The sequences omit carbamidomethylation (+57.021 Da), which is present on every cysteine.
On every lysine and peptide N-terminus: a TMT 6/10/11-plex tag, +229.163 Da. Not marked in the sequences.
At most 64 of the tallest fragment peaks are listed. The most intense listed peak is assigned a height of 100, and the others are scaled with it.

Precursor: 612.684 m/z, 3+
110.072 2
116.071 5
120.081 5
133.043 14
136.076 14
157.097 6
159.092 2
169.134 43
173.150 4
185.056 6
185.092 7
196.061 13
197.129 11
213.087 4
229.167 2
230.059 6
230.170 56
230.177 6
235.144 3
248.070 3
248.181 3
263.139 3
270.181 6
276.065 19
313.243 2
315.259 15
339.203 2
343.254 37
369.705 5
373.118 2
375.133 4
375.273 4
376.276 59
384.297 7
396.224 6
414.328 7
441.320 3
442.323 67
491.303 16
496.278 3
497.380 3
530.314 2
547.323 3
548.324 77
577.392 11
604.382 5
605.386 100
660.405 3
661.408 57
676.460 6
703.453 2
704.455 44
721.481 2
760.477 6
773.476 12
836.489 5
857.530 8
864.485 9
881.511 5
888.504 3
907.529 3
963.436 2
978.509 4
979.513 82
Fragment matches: y1 (376.276), y2 (491.303), y3 (548.324), y4 (661.408), y5 (760.477), y6 (857.530), b1 (343.254), b2 (442.323), b3 (605.386), b4 (704.455), b5 (864.485), b6 (979.513), y3-H2O (530.314), a1 (315.259), a2 (414.328), a3 (577.392), a4 (676.460), a5 (836.489), internal-PV-CO (169.134), internal-DP-CO (185.092), internal-PV (197.129), internal-DP (213.087), internal-VY-CO (235.144), internal-CD-CO (248.070), internal-VY (263.139), internal-VLG (270.181), internal-CD (276.065), internal-CDP (373.118), internal-VCD (375.133), C(cam) immonium (133.043), Y immonium (136.076), intact tag (230.170)
Best candidate: LVYVCDPVLGDK
Match probability: 99%
Mods: only the fixed ones; Theoretical neutral mass: 1835.0269 Da; Backbone bonds with an ion: 11 of 11; Taxon: Homo sapiens; Order not shown by the fragments: none

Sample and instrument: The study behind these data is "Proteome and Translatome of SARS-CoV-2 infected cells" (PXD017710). Taxon: Homo sapiens. Sample conditions: run type: fraction series; material: cells; fraction: 5. Cleavage enzyme: trypsin. Instrument used: Q Exactive HF. Fragmentation used: HCD.